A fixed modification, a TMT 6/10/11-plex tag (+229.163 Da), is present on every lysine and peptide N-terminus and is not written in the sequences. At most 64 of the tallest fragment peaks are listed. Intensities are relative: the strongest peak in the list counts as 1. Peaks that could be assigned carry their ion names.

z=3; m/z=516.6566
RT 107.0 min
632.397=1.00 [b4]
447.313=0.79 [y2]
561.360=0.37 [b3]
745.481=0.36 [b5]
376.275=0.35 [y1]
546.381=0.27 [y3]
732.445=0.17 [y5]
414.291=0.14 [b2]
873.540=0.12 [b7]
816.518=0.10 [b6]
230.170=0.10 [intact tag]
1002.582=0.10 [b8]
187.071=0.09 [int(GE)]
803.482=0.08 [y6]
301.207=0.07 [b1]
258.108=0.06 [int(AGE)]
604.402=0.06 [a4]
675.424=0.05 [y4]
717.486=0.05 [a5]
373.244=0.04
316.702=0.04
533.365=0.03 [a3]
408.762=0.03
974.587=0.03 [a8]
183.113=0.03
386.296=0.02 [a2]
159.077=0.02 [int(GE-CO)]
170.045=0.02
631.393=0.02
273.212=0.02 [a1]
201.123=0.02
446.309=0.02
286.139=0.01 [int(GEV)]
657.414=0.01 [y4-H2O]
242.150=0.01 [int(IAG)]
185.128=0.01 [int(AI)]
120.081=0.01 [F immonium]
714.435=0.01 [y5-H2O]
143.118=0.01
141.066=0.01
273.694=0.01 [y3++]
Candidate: ALFAIAGEVAK [99%]
Molecular formula: C67[13C]8H124N14[15N]2O18; Intensity explained: 95%; Protein's organism: Drosophila melanogaster; Observed mass: 1546.948 Da

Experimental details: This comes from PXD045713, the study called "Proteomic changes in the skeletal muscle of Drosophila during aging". Sample from Drosophila melanogaster. Sample conditions: run type: fraction series; strain: w1118; material: thorax (skeletal muscle), male; mixed conditions: age 1 week and 8 weeks; fraction: 15. The protein sample was treated with trypsin for digestion. Spectra were recorded on Orbitrap Fusion using HCD fragmentation.